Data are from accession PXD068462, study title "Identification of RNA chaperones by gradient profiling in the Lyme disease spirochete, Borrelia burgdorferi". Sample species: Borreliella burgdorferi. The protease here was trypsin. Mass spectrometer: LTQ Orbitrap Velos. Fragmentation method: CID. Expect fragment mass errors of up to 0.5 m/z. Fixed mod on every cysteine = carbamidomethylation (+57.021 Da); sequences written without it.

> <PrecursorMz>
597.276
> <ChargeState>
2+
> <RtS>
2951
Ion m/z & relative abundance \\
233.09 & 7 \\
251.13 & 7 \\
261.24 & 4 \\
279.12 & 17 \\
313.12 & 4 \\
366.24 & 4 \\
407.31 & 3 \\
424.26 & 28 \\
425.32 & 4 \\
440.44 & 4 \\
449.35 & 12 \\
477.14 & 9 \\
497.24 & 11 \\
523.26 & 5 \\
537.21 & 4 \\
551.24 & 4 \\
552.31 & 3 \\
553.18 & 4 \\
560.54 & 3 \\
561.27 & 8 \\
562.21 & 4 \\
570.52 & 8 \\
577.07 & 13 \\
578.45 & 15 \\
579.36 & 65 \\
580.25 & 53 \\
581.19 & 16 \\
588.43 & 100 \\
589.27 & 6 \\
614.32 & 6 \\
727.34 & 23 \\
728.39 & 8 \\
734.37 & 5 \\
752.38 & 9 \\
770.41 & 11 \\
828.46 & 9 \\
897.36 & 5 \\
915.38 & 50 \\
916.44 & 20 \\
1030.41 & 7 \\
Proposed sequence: YDSTFGVYNK
Confidence in the match: firm, 99%
Chemical formula: C55H76N12O18
Calculated monoisotopic mass: 1192.5401 Da
Backbone bonds with an ion: 6 of 9
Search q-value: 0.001
Source protein: Glyceraldehyde-3-phosphate dehydrogenase (gap, P46795)
Residues: 44-53
Taxon: Borreliella burgdorferi
Measured neutral mass: 1192.537 Da
Stretches of unproven order: Y1-D2, Y8-K10
Assigned peaks:
a2	251.13
b2	279.12
b3	366.24
y3-NH3	407.31
y3	424.26
y3 M+1	425.32
b4-H2O or y8-H2O^2+	449.35
y4	523.26
prec-H2O^2+	588.43
b5	614.32
y6	727.34
y6 M+1	728.39
b7-H2O	752.38
b7	770.41
y7	828.46
y8-H2O	897.36
y8	915.38
y8 M+1	916.44